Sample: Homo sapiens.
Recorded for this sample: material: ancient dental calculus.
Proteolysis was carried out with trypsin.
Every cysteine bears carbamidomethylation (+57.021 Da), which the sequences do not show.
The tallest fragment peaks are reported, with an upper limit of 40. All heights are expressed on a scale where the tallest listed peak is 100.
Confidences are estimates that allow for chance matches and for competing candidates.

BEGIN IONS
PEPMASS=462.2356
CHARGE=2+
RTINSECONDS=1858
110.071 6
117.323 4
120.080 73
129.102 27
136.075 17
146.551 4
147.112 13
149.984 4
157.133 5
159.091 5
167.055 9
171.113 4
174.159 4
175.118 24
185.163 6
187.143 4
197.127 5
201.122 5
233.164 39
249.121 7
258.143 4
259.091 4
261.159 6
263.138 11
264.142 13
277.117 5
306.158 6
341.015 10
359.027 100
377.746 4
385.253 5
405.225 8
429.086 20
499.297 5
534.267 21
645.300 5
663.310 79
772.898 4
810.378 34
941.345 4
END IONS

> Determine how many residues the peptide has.
Residues: 7.

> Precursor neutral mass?
From (m/z − 1.00728) × 2 we get 922.457 Da.

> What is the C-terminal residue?
R, arginine.

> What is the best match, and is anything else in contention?
#1 LFEQ[Deamidated]VMR | 0.99

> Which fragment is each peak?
{"120.08": "immonium F", "175.12": "y1", "233.16": "a2", "249.12": "internal-FE-28", "259.09": "internal-EQ[Deamidated]", "261.16": "b2", "277.12": "internal-FE", "306.16": "y2", "405.23": "y3", "534.27": "y4", "645.30": "y5-18", "663.31": "y5", "810.38": "y6"}

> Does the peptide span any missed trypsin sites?
No, none.

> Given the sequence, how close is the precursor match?
Taking 462.2364 as the calculated m/z, the error equals -1.7 ppm.

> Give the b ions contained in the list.
b2.

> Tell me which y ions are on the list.
y1, y2, y3, y4, y5 and y6.